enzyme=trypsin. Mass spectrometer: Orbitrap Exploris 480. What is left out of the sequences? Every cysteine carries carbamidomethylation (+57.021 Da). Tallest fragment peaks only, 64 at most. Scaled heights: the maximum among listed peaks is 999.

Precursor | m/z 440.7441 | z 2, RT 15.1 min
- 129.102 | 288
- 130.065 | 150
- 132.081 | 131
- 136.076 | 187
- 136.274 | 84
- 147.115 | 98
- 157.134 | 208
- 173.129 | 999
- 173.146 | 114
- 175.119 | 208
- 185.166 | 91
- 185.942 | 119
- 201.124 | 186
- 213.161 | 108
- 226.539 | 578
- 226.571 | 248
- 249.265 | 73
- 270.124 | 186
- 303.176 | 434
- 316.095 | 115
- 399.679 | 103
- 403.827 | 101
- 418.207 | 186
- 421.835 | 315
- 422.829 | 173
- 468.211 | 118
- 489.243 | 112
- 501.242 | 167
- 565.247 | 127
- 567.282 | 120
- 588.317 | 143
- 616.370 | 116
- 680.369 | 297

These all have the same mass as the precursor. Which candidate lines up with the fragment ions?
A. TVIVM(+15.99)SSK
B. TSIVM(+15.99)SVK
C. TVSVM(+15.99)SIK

TVIVM(+15.99)SSK, listed as A. b and y ions matched: 5 for A, 1 for B and 3 for C.

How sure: 98%
Explained peaks:
mz,ion
173.129,a2
680.369,y6
129.102,y1-H2O
201.124,b2
567.282,y5
468.211,y4
616.370,y6-CH4SO
147.115,y1